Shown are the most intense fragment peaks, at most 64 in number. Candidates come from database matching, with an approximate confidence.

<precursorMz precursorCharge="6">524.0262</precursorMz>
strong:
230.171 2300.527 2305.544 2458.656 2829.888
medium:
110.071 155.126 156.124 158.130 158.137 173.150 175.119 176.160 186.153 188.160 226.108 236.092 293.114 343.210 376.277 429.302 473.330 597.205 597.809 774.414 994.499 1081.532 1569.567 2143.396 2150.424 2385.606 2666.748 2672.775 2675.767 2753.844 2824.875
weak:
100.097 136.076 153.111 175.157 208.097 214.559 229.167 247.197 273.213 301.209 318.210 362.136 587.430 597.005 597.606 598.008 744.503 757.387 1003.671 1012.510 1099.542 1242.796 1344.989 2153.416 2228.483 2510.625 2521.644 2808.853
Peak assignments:
376.277 y1 +K[+229.1629]
473.330 y2 +P
301.209 b1 +[+229.1629]-A
2666.748 b13
2150.424 b10-NH3
273.213 a1
230.171 cleaved tag
Leading candidate: [+229.1629]-AAK[+229.1629]PK[+229.1629]TAK[+229.1629]PK[+229.1629]AAK[+229.1629]PK[+229.1629], probability 60%
Measured neutral mass: 3138.114 Da

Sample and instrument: The biological material was derived from Homo sapiens. Recorded for this sample: strain: iPSC line with NKX2-1 GFP and SFTPC tdTomato reporters; material: iPSC-derived alveolar epithelial type 2 cells; genotype: doxycycline-inducible KRAS G12D in AAVS1; extract: phosphopeptide enrichment; tmt mix: doxycycline vs vehicle. Enzyme used for proteolysis: trypsin. What were the spectra measured on? Q Exactive HF-X. The software merged each recognised isotope cluster into one peak at charge 1.